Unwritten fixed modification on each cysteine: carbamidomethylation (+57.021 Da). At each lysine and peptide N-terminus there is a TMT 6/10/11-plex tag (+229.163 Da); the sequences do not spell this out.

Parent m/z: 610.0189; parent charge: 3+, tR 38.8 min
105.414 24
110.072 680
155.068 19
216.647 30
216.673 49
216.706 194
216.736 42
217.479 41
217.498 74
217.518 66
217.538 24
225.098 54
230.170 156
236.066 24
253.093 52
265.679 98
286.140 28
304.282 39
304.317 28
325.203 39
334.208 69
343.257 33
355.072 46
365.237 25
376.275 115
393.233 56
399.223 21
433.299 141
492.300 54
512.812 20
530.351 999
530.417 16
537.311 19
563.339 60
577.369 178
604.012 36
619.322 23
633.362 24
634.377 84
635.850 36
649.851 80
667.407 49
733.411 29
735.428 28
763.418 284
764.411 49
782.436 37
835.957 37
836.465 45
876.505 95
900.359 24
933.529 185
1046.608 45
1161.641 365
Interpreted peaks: y1 +K = 376.275 | y2 +G = 433.299 | y3 +P = 530.351 | y3 2+ = 265.679 | y4 +H = 667.407 | y4 2+ = 334.208 | y5 +D = 782.436 | y10 2+ = 633.362 | b1 +Y = 393.233 | b2 +V = 492.300 | b3 +A = 563.339 | b4 +A = 634.377 | b5 +E = 763.418 | b6 +L = 876.505 | b7 +G = 933.529 | b8 +L = 1046.608 | b9 +D = 1161.641 | b10 2+ +H = 649.851 | a1 = 365.237 | a5 = 735.428 | prec-H2O 3+ = 604.012 | internal DH-CO = 225.098 | internal DH = 253.093 | internal GLD = 286.140 | internal LGLD = 399.223 | H immonium = 110.072 | intact tag = 230.170
Sequence: YVAAELGLDHPGK
How sure: 99%
Modifications: only the fixed ones
Theoretical neutral mass: 1827.0296 Da
Precursor error: +2.9 ppm
Matched intensity: 76%
Cleavages seen: 12 of 12
Protein match: Uridine phosphorylase (Upp1, Q499V1)
Organism: Rattus norvegicus
Residues whose order the peaks leave open: none

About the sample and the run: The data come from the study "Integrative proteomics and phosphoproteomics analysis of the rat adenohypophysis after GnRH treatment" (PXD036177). The sample was sourced from Rattus norvegicus. Recorded for this sample: material: adenohypophysis; multiplexed conditions: negative control and GnRH (gonadorelin) treated. The proteins underwent trypsin digestion. Fragment spectra were generated by HCD and measured on Q Exactive HF.